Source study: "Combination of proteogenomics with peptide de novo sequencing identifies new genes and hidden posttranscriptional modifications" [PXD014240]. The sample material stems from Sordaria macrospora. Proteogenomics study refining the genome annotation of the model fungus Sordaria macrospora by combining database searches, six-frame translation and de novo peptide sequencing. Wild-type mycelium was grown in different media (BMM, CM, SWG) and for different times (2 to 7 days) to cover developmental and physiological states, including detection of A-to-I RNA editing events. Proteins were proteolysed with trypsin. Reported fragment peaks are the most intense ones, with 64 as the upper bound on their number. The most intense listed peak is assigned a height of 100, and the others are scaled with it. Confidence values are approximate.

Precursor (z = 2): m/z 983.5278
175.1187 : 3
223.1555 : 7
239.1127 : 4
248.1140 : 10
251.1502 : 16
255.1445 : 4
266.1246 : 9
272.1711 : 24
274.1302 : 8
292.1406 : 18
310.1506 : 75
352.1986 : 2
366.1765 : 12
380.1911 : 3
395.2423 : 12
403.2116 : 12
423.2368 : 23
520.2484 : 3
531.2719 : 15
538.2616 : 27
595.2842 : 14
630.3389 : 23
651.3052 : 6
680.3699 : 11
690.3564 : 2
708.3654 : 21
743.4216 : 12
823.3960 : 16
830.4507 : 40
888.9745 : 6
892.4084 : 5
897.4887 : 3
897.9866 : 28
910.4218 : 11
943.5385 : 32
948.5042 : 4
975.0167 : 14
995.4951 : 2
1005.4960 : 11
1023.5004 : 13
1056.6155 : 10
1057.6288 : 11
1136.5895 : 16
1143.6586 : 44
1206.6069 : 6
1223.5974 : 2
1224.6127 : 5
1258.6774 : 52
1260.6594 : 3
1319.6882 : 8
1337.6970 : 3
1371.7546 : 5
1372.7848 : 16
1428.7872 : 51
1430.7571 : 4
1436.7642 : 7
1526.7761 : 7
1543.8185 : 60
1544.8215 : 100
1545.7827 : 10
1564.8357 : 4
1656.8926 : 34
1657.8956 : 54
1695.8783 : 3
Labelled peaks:
* 175.1187 = y1
* 223.1555 = internal HL-CO
* 239.1127 = internal TH
* 251.1502 = internal HL
* 255.1445 = y2-NH3
* 272.1711 = y2
* 292.1406 = b3-H2O
* 310.1506 = b3
* 352.1986 = internal THL
* 366.1765 = internal HLD
* 395.2423 = a4
* 403.2116 = y3
* 423.2368 = b4
* 520.2484 = b5-H2O
* 531.2719 = y4
* 538.2616 = b5
* 595.2842 = b6
* 630.3389 = y5
* 680.3699 = a7
* 690.3564 = b7-H2O
* 708.3654 = b7
* 743.4216 = y6
* 823.3960 = b8
* 830.4507 = y7
* 888.9745 = y16-NH3++
* 892.4084 = b9-H2O
* 897.4887 = y16++
* 910.4218 = b9
* 943.5385 = y8
* 975.0167 = prec-NH3++
* 1005.4960 = b10-H2O
* 1023.5004 = b10
* 1056.6155 = y9
* 1136.5895 = b11
* 1143.6586 = y10
* 1258.6774 = y11
* 1371.7546 = y12
* 1428.7872 = y13
* 1526.7761 = y14-NH3
* 1543.8185 = y14
* 1544.8215 = y14 iso1
* 1656.8926 = y15
* 1657.8956 = y15 iso1
Ranking:
1) ATHLDGLDSLLSIVQMPR [99%]
Molecular formula: C85H144N24O27S; Calculated mass: 1965.0353 Da; Matched intensity: 86%; Bond coverage: 16 of 17; Source protein: Phosphoribosylaminoimidazole carboxylase (SMACR_02914, A0A8S9A0F3); Position in protein: 546-563; Organism: Sordaria macrospora; Neutral mass: 1965.041 Da; Order taken from the database: A1-T2